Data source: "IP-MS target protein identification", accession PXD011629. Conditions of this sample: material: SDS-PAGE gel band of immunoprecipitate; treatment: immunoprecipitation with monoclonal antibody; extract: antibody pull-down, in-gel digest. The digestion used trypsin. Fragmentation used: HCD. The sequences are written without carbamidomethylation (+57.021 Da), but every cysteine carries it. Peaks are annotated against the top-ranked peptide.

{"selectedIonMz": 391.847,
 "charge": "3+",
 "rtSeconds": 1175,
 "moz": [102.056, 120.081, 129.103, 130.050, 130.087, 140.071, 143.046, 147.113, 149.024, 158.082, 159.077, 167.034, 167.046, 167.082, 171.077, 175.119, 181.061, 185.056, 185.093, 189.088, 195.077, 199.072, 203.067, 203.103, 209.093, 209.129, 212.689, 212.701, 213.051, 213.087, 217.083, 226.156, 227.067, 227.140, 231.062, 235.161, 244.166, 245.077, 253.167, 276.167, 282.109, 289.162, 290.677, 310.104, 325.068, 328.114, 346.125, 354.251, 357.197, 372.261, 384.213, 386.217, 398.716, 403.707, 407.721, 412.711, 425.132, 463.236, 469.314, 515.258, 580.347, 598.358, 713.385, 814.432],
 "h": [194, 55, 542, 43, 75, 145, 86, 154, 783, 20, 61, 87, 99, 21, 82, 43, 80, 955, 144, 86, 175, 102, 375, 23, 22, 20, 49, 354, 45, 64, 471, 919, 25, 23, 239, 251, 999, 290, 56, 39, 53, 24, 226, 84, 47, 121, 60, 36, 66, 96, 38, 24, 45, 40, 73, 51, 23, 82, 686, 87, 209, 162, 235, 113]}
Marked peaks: 102.056: immonium E, 129.103: y1-H2O, 130.087: y1-NH3, 147.113: y1, 203.067: a2, 213.051: b2-H2O, 226.156: y2-H2O, 227.140: y2-NH3, 231.062: b2, 235.161: y4^2, 244.166: y2, 290.677: y5-H2O^2, 328.114: int. DET-H2O, 346.125: int. DET, 354.251: y3-H2O, 357.197: y6^2, 372.261: y3, 398.716: y7-H2O^2, 407.721: y7^2, 463.236: y8-H2O^2, 469.314: y4, 580.347: y5-H2O, 598.358: y5, 713.385: y6, 814.432: y7
Suggested sequence: DDETDEPKPK (near certain, 99%)
Calculated monoisotopic mass: 1172.5197 Da
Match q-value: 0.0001
Protein: Cell division cycle and apoptosis regulator protein 1 (CCAR1, Q8IX12)
Organism: Homo sapiens
Neutral mass: 1172.519 Da
Order taken from the database: none